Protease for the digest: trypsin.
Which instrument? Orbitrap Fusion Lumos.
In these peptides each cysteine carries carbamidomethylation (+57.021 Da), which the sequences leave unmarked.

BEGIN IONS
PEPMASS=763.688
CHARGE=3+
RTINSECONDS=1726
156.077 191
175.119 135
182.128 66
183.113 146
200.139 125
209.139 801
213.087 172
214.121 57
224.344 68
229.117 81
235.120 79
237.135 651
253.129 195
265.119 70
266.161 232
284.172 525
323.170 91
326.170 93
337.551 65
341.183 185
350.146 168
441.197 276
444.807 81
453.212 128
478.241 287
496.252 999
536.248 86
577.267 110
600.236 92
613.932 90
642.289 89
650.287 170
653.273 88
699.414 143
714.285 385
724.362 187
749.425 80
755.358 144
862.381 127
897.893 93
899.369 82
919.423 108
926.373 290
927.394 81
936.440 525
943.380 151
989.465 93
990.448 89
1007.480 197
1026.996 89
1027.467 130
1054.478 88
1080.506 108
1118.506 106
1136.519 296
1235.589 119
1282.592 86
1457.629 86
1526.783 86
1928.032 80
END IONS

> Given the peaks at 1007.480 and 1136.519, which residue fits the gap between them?
The separation is 129.039, consistent with glutamate (E) at residue mass 129.043.

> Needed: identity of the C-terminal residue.
Lysine, i.e. K.

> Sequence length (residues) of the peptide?
The peptide has 20 residues.

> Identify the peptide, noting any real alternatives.
HVTDM(ox)NPDKVEAPDLDPDHK (0.99)

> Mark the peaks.
209.139 -> a2, 213.087 -> internal PD, 229.117 -> internal VE, 237.135 -> b2, 266.161 -> y2-H2O, 284.172 -> y2, 326.170 -> internal PDL, 341.183 -> internal PDK, 350.146 -> internal PDH, 441.197 -> internal PDLD, 453.212 -> b4, 478.241 -> y4-H2O, 496.252 -> y4, 536.248 -> b5-CH4SO, 577.267 -> b10^2, 600.236 -> b5, 650.287 -> b6-CH4SO, 653.273 -> internal PDLDPD, 714.285 -> b6, 724.362 -> y6, 919.423 -> y8-NH3, 926.373 -> b8, 936.440 -> y8, 989.465 -> y9-H2O, 990.448 -> y9-NH3, 1007.480 -> y9, 1054.478 -> b9, 1118.506 -> y10-H2O, 1136.519 -> y10, 1235.589 -> y11, 1282.592 -> b11

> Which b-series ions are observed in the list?
b2, b4, b5, b6, b8, b9, b10 and b11.

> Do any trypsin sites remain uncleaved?
Uncut after K9; total 1.